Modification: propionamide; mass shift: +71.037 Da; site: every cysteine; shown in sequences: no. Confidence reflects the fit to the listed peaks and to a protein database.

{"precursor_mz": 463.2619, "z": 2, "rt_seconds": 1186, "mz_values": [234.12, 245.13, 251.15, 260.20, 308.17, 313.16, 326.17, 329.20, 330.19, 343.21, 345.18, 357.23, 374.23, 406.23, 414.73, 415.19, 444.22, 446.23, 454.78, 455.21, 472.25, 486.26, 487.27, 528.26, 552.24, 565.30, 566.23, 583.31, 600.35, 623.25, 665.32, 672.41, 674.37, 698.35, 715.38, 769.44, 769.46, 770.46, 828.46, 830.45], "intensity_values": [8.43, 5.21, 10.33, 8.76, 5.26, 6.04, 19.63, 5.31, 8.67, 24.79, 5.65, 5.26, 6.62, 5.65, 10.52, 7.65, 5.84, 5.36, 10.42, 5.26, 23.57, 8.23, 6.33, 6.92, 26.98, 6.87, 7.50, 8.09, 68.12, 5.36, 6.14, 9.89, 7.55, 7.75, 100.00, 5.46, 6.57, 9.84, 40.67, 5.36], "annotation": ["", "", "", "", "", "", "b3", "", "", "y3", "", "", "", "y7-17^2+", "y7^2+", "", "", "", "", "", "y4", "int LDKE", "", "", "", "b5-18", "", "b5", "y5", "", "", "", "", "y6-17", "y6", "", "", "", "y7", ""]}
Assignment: PLDKEPAR
Match confidence: 99%
Next best: none in contention
Precursor mass error: +6.9 ppm
Intensity explained: 60%
From protein: Plectin (PLEC, Q15149)
Protein positions: 1147-1154
Observed mass: 924.509 Da
Residues the ladder does not order: P6-R8

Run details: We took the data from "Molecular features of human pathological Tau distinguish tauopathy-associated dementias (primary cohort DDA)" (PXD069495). Biological source: Homo sapiens. The sample: material: cerebral cortex; clinical group: chronic traumatic encephalopathy; extract: sarkosyl-insoluble fraction. Peptides were generated by digestion with trypsin. These spectra were measured on timsTOF Pro.